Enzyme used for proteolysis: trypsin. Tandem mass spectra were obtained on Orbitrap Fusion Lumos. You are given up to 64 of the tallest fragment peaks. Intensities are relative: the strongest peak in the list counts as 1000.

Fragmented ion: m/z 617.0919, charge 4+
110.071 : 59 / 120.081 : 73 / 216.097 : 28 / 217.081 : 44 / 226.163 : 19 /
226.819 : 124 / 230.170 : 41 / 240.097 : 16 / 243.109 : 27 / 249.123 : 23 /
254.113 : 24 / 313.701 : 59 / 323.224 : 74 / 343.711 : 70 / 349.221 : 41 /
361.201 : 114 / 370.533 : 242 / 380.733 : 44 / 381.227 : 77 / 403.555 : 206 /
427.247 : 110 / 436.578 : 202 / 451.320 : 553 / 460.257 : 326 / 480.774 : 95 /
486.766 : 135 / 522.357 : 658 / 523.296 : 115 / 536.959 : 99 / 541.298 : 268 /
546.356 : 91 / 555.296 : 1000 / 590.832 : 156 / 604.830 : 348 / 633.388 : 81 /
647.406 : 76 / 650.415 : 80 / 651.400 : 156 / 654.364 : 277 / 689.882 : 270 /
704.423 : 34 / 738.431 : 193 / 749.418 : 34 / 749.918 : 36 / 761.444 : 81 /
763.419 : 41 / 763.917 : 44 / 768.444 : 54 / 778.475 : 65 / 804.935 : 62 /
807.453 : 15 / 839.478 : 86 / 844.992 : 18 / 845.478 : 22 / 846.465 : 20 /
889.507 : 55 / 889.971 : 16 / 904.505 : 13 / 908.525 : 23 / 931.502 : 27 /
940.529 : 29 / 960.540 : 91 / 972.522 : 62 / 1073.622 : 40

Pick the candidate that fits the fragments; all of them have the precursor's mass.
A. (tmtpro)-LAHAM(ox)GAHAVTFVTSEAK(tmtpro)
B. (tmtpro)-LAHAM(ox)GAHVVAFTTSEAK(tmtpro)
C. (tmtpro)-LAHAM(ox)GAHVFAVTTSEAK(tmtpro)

B, peptide (tmtpro)-LAHAM(ox)GAHVVAFTTSEAK(tmtpro).

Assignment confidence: firm, 99%
Identified fragments: b8²⁺ (555.30), y2 (522.36), y1 (451.32), b9²⁺ (604.83), b11³⁺ (460.26), b10²⁺ (654.36), b11²⁺ (689.88), y13³⁺ (541.30), b8³⁺ (370.53), b9³⁺ (403.56), b10³⁺ (436.58), y4 (738.43), y3 (651.40), b7²⁺ (486.77), y5 (839.48), y3-H2O (633.39), imm(F) (120.08), b13-H2O²⁺ (804.94), b7 (972.52), imm(H) (110.07), b3²⁺ (313.70), b12²⁺ M+1 (763.92), SE internal (217.08), b12²⁺ (763.42), b4²⁺ (349.22), y6 (940.53), FT internal (249.12), b7-CH4SO (908.53), y1²⁺ (226.16)